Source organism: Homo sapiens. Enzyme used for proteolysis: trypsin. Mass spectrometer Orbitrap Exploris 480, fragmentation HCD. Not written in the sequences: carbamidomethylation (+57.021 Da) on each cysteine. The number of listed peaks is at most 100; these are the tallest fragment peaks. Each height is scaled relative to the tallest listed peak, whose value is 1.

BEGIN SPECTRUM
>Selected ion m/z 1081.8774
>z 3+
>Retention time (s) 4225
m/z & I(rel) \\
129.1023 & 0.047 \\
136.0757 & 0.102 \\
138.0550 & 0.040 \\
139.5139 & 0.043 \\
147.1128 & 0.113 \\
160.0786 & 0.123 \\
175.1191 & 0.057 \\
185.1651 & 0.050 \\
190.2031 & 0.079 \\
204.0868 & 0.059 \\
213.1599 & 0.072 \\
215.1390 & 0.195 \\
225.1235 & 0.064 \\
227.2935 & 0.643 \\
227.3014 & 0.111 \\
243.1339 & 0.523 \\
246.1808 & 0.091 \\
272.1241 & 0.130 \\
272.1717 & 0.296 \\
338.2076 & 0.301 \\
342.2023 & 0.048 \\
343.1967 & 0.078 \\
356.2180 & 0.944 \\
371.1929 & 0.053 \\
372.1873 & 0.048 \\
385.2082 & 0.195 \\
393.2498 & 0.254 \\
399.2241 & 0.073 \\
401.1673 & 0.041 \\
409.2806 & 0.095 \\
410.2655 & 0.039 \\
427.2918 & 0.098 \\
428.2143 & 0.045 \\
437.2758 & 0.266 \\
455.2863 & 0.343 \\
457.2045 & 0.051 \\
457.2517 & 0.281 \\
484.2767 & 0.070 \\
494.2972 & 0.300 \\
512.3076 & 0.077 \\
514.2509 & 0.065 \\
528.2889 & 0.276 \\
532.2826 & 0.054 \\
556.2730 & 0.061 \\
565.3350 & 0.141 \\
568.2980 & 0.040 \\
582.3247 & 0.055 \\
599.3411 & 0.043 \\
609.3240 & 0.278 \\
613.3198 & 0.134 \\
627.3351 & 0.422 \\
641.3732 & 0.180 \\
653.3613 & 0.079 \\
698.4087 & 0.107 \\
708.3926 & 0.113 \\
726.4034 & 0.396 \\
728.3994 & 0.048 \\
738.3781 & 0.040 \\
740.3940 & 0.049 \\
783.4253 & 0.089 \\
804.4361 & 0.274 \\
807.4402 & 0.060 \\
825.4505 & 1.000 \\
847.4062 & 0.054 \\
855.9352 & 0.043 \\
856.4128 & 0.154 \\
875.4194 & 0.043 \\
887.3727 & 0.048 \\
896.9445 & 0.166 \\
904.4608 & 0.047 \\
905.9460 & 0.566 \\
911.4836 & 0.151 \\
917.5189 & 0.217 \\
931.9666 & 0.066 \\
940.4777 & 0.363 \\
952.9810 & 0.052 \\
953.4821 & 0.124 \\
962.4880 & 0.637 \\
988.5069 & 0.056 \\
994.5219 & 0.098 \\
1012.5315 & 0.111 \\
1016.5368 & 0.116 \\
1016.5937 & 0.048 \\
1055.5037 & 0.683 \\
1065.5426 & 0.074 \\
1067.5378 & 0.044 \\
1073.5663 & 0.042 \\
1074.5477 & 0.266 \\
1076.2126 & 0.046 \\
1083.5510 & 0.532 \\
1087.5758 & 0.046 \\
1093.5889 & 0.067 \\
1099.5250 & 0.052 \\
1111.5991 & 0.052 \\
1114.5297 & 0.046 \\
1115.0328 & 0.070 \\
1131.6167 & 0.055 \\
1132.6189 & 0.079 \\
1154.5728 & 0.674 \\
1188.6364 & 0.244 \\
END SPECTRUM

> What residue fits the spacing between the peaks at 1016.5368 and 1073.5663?
With a residue mass of 57.0215, glycine (G) matches the gap of 57.0295.

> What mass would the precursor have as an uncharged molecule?
M = (m/z − 1.00728) × 3 = 3242.610 Da.

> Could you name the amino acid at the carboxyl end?
Residue: arginine (R).

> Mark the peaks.
- 136.0757: imm. Y
- 175.1191: y1
- 272.1717: y2
- 372.1873: b3
- 457.2517: y4
- 528.2889: y5
- 582.3247: b5
- 641.3732: y6
- 653.3613: b6
- 740.3940: b7
- 804.4361: y7
- 896.9445: b17-H2O^2
- 905.9460: b17^2
- 917.5189: y8
- 1016.5368: b9
- 1016.5937: y9
- 1073.5663: b10
- 1114.5297: b22^2
- 1115.0328: b22^2 13C
- 1131.6167: y10
- 1188.6364: y11

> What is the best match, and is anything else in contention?
KNEPLASYLGYTVN(deam)SATASSGDVLYIAGQPR (85%) / something else (15%)

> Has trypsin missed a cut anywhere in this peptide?
1 (after K1).

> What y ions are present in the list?
y1, y2, y4, y5, y6, y7, y8, y9, y10 and y11.